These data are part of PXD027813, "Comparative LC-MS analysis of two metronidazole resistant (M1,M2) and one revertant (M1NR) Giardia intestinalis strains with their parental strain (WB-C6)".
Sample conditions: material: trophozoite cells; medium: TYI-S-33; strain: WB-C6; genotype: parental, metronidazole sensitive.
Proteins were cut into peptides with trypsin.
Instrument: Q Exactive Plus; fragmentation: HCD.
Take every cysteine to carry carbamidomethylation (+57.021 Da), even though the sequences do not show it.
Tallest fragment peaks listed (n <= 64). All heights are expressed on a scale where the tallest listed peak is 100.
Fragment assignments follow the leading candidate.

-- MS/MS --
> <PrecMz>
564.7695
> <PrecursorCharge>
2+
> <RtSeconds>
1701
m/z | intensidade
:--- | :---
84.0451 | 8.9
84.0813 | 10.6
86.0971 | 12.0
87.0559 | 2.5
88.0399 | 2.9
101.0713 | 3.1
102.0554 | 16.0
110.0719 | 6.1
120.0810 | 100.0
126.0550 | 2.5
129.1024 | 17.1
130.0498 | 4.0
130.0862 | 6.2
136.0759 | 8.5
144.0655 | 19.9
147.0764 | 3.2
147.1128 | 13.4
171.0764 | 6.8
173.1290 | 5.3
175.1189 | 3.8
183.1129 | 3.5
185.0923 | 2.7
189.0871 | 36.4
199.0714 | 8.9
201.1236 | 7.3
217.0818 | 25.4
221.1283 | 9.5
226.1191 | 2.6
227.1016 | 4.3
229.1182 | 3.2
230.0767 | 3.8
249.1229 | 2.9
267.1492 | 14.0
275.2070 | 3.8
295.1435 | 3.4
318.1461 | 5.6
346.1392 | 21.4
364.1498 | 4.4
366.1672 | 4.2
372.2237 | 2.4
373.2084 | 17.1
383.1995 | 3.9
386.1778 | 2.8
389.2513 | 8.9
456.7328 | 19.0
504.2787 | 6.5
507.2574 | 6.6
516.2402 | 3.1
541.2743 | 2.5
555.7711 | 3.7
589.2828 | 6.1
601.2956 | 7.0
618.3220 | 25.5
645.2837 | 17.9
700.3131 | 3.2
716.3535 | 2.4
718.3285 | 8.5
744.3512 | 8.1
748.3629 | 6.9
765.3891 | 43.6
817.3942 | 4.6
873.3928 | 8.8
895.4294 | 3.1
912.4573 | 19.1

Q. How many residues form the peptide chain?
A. A total of 9 residues.

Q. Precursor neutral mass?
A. That works out to 1127.524 Da: (m/z − 1.00728) × 2.

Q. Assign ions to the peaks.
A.
147.1128: y1 +K
275.2070: y2 +K
389.2513: y3 +N
504.2787: y4 +D
618.3220: y5 +N
765.3891: y6 +F
383.1995: y6++
912.4573: y7 +F
456.7328: y7++
507.2574: y8++ +T
217.0818: b2 +DT
364.1498: b3 +F
129.1024: y1-H2O
130.0862: y1-NH3
372.2237: y3-NH3
601.2956: y5-NH3
748.3629: y6-NH3
895.4294: y7-NH3
199.0714: b2-H2O
346.1392: b3-H2O
88.0399: a1
189.0871: a2
221.1283: internal TF-CO
230.0767: internal ND
249.1229: internal TF
267.1492: internal FF-CO
295.1435: internal FF
84.0813: imm(K-NH3)
87.0559: imm(N)
120.0810: imm(F)

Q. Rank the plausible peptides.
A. DTFFNDNKK, probability 99%
Apparently also in the isolation window: TREEEVEVESEPEK, charge 3, m/z 563.93; its peaks: y3 373.2084, b4 516.2402, y5 589.2828, b5 645.2837, y6 718.3285, b6 744.3512, y7 817.3942, b7 873.3928